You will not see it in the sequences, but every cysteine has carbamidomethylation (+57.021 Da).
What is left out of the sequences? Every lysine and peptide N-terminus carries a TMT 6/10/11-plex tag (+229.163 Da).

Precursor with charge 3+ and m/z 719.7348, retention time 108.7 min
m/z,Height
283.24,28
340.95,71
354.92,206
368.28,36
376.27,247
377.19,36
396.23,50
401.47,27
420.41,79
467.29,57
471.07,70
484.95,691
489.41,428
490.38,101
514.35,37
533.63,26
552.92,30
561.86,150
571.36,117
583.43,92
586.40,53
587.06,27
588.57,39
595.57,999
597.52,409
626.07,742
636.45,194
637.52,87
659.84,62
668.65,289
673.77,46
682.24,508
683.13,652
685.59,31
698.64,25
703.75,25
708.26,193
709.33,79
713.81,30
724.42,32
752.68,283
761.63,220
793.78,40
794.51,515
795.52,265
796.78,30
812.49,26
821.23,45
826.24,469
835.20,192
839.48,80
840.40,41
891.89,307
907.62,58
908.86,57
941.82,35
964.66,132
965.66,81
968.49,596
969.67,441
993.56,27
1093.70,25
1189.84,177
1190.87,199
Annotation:
- b5++, 354.92
- y1, 376.27
- y1 isotope, 377.19
- b6++, 420.41
- b7++, 484.95
- y2, 489.41
- y2 isotope, 490.38
- b3, 514.35
- b9++, 561.86
- b4, 571.36
- y10++, 595.57
- b10++, 597.52
- b11++, 626.07
- y3, 636.45
- y3 isotope, 637.52
- y11++, 659.84
- b12++, 682.24
- b14-H2O++, 752.68
- b14++, 761.63
- y5, 794.51
- y5 isotope, 795.52
- b15++, 835.20
- b6, 839.48
- b6 isotope, 840.40
- b16++, 891.89
- y6, 907.62
- y7, 964.66
- y7 isotope, 965.66
- b7, 968.49
- b7 isotope, 969.67
- y10, 1189.84
ID: GNIGHMEPGAGIASFIK
Assignment confidence: confident
PTMs: only the fixed ones
Precursor error: +0.4 ppm
Intensity explained: 74%
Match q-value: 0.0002
Taxon: Paratrimastix pyriformis
Neutral mass: 2156.183 Da

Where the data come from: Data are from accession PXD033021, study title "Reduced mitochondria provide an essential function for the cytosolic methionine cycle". Sample organism: Paratrimastix pyriformis. Sample conditions: material: cells; tmt channels: differential centrifugation subcellular fractions (LOPIT). For digestion, trypsin was used. Run on Orbitrap Fusion, fragmented with CID. MS2 resolution: low (0.5 m/z tolerance).